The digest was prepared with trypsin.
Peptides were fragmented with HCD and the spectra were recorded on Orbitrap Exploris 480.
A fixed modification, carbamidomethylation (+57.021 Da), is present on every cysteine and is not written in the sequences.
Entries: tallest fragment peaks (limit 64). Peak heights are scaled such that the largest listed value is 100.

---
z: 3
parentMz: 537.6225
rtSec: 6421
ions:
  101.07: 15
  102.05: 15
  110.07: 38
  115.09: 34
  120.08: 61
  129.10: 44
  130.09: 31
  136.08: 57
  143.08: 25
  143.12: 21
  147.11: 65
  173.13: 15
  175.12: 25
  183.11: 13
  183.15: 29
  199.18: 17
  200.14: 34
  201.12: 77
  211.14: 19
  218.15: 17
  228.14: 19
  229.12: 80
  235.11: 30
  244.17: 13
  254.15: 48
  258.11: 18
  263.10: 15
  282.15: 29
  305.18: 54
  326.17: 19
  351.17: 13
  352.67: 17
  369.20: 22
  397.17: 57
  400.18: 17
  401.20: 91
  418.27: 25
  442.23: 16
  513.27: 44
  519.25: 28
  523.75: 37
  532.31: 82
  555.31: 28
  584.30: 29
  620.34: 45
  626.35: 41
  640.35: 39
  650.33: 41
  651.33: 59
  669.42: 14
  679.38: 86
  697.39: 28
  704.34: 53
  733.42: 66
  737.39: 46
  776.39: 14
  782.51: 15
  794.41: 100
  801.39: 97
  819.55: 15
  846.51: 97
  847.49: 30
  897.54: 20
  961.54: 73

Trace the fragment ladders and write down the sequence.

Given a precursor m/z of 537.6225 and a charge of 3+, the neutral mass equals 1609.846 Da.

For the y series, read from the C-terminus and start from water plus a proton (19.018):
y1 175.12: +156.10 = R
y? 704.34: +529.22 = a stretch of undetermined residues
y? 801.39: +97.05 = P
Whole peptide (MH+) minus the last y ion: 809.46 = a stretch of undetermined residues

For the b series, read from the N-terminus and start from a proton (1.007):
b2 143.08: +142.07 = maybe A + A
b3 258.11: +115.03 = D
b5 400.18: +142.07 = maybe A + A
b6 513.27: +113.09 = L/I
b7 626.35: +113.08 = L/I
b8 697.39: +71.04 = A

From b 697.39, y 801.39 and the neutral mass: 113.08 = L/I

So far the sequence reads {142.07}D{142.07}LLALP{529.22}R, with masses in place of the unread parts. L is written for L/I.

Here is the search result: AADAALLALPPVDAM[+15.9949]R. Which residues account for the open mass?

AA accounts for the 142.07 gap (calc. 142.074).
AA accounts for the 142.07 gap (calc. 142.074).
PVDAM[+15.9949] accounts for the 529.22 gap (calc. 529.221).
Calculated mass 1609.850 Da; observed 1609.846 Da.

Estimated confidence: 99%
Assigned peaks:
- a2, 115.09
- b2, 143.08
- y1, 175.12
- b3, 258.11
- y6²⁺, 352.67
- y7-CH4SO²⁺, 369.20
- b5, 400.18
- y7²⁺, 401.20
- b6, 513.27
- b7, 626.35
- b8-H2O, 679.38
- b8, 697.39
- y6, 704.34
- y7-CH4SO, 737.39
- y7, 801.39